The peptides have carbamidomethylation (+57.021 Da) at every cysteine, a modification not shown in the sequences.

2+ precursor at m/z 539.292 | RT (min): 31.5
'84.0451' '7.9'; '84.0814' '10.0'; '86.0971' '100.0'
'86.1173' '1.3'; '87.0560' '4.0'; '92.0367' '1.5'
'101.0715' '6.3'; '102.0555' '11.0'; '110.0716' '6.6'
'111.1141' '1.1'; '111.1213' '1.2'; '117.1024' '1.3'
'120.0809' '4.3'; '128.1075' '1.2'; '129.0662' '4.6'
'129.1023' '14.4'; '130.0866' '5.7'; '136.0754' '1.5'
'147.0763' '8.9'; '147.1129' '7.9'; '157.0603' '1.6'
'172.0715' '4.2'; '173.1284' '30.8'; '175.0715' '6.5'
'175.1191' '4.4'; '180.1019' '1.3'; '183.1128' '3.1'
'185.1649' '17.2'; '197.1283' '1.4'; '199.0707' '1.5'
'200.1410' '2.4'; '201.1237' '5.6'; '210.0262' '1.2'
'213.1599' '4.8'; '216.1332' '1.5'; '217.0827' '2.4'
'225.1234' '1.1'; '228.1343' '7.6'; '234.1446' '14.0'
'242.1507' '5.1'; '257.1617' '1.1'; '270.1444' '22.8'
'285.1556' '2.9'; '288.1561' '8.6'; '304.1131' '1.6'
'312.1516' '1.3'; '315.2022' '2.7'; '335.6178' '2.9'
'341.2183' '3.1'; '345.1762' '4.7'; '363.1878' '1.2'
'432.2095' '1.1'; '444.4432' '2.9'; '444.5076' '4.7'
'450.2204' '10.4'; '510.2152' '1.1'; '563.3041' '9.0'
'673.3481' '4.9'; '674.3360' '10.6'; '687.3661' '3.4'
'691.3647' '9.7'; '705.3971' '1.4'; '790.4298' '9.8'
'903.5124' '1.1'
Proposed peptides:
* SSLVQLSESK - 99%
Modified residues: none
Elemental formula: C45H80N12O18
Matched intensity: 85%
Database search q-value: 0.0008
Organism: Homo sapiens
Cleavage: one end was not made by the enzyme
What each peak is:
ion	m/z
y(1)	147.1129
y(2)	234.1446
y(3)	363.1878
y(4)	450.2204
y(5)	563.3041
y(6)	691.3647
y(7)	790.4298
y(8)	903.5124
b(2)	175.0715
b(3)	288.1561
y(1)-H2O	129.1023
y(1)-NH3	130.0866
y(2)-H2O	216.1332
y(3)-H2O	345.1762
y(4)-H2O	432.2095
y(6)-H2O	673.3481
y(6)-NH3	674.3360
b(2)-H2O	157.0603
b(3)-H2O	270.1444
a(2)	147.0763
internal SL-CO	173.1284
internal SL-H2O	183.1128
internal LV-CO	185.1649
internal SE-H2O	199.0707
internal VQ-CO	200.1410
internal SL	201.1237
internal LV	213.1599
internal SE	217.0827
internal VQ	228.1343
internal QL	242.1507
internal SES	304.1131
internal LVQ	341.2183
imm. E-H2O	84.0451
imm. K-NH3	84.0814
imm. L/I	86.0971
imm. Q	101.0715
imm. E	102.0555

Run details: The origin of the sample is Homo sapiens. Sample conditions: strain: Flp-In T-REx HEK293; material: cell lysate; genotype: stable expression of EGFP-CALCOCO1; treatment: bait: EGFP-CALCOCO1; extract: GFP immunoprecipitate. Digestion of the proteins employed trypsin. Which instrument and fragmentation? Q Exactive and HCD.